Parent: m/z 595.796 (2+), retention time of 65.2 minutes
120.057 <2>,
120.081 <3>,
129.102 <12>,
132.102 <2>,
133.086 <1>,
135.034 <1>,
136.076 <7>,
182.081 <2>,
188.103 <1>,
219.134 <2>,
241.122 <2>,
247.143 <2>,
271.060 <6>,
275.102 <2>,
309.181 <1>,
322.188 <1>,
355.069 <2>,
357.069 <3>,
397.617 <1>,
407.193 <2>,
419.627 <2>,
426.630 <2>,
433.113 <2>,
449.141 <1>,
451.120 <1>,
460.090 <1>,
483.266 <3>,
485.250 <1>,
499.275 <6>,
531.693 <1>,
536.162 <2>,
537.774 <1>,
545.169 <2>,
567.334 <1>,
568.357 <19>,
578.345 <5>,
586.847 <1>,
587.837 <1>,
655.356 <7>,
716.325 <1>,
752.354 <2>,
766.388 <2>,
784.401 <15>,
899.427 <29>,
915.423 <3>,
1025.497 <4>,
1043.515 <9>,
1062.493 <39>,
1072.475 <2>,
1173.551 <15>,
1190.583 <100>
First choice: KYDEGLYRF, probability 99%
Modifications: none | Formula: C56H79N13O16 | Explained intensity: 63% | Backbone bonds with an ion: 7 of 8 | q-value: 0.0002 | Protein match: DNA cross-link repair 1A protein (DCLRE1A, Q6PJP8) | Protein positions: 370-378 | Taxon: Homo sapiens | Precursor neutral mass: 1189.577 Da
Fragment ions: 120.081 (Imm-F); 136.076 (Imm-Y); 322.188 (y2); 407.193 (b3); 485.250 (y3); 655.356 (y5); 766.388 (y6-H2O); 784.401 (y6); 899.427 (y7); 1025.497 (b8); 1062.493 (y8); 1190.583 (parent)

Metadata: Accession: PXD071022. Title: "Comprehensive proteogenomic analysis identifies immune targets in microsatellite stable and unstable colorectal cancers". The analysed material came from Homo sapiens. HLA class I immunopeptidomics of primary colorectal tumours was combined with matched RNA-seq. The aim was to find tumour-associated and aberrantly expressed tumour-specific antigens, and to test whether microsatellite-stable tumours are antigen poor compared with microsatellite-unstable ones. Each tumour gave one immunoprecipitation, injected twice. The sample: material: primary tumor tissue (large intestine); clinical group: colorectal adenocarcinoma; extract: HLA class I peptides (W6/32 immunoprecipitation). Protease: none. Acquisition was done on Orbitrap Ascend.